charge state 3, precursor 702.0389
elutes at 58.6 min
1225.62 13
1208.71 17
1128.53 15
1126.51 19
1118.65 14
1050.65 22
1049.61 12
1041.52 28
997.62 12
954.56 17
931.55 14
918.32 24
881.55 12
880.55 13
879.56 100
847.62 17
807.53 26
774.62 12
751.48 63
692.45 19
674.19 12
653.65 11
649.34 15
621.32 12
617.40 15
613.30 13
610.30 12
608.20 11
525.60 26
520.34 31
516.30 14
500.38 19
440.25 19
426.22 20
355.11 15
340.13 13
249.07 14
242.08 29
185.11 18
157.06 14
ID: [+57.0215]-VIRPLDQPSSFDATPYIK [very likely, 85%]; else anything else [long shot, 15%]
Formula: C96H150N24O29
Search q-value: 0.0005
Taxon: Homo sapiens
Precursor neutral mass: 2103.095 Da
Annotated peaks: 157.06 -> b(1), 426.22 -> b(3), 440.25 -> b(7)++, 520.34 -> y(4), 613.30 -> y(11)++, 621.32 -> y(5), 649.34 -> b(11)++, 692.45 -> y(6), 751.48 -> b(6), 807.53 -> y(7), 879.56 -> b(7), 880.55 -> b(7) iso1, 918.32 -> y(16)++, 954.56 -> y(8), 1041.52 -> y(9), 1128.53 -> y(10), 1225.62 -> y(11)

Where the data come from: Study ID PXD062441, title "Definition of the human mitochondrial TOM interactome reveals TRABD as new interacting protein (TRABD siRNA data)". The material is from Homo sapiens. The sample was digested using trypsin. These are HCD spectra acquired on Orbitrap Ascend. Expect fragment mass errors of up to 0.5 m/z.